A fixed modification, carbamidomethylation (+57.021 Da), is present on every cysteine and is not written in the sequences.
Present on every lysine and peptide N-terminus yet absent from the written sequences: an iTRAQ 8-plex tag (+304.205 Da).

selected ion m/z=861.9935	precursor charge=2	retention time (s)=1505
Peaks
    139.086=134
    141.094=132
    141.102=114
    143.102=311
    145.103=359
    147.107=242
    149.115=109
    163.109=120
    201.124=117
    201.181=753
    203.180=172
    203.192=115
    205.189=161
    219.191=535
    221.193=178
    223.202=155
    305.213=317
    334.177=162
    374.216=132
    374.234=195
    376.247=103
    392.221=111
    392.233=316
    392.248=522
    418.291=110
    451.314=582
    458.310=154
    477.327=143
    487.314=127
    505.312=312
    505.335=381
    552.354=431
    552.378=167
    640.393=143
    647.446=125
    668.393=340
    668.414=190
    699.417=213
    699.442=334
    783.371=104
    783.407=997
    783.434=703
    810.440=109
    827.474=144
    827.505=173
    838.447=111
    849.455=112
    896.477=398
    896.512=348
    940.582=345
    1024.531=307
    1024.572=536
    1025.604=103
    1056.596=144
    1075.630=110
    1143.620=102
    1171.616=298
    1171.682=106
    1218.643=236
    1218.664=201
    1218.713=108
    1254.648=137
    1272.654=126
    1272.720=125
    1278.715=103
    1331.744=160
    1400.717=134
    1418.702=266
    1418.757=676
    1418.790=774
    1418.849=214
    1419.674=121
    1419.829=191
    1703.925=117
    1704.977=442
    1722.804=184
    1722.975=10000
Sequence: SLYDIQFTK
Confidence in the match: 50%
Alternative assignments: SLYDLQFTK - 50%
The sequence fits with Ile and with Leu.
Observed mass: 1721.972 Da
Explained peaks (best match):
y1	451.314
y3	699.442
y4	827.505
y5	940.582
y7	1218.664
y8	1331.744
b1	392.248
b2	505.335
b3	668.393
b4	783.407
b5	896.512
b6	1024.572
b7	1171.616
b8	1272.654
b2-H2O	487.314
b8-H2O	1254.648
a2	477.327
a3	640.393
whole tag	305.213

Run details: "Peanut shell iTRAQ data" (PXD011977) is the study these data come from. Taxon: Arachis hypogaea. Recorded for this sample: run type: fraction series; material: shell; extract: high-pH reversed-phase peptide fraction; itraq channels: mixed treatment conditions. Proteins were subjected to digestion with trypsin. The measurements were made on TripleTOF 5600.